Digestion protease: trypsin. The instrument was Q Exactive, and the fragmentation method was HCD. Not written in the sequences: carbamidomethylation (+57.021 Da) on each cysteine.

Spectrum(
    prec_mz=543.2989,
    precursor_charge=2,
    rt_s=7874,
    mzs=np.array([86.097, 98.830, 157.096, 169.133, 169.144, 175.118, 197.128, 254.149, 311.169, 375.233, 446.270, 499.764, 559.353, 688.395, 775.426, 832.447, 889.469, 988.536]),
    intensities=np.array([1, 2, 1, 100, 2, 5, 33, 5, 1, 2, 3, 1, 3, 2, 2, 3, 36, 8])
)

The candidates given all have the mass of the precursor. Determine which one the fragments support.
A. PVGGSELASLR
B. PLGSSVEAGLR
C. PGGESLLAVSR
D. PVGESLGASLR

It is A, PVGGSELASLR. Counting the matched b and y ions gives 12 for A, 2 for B, 2 for C and 8 for D.

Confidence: very strong
Interpreted peaks: 175.118 is y1+; 375.233 is y3+; 446.270 is y4+; 559.353 is y5+; 688.395 is y6+; 775.426 is y7+; 832.447 is y8+; 889.469 is y9+; 988.536 is y10+; 197.128 is b2+; 254.149 is b3+; 311.169 is b4+; 169.133 is a2+; 157.096 is int. VG; 86.097 is Imm-L/I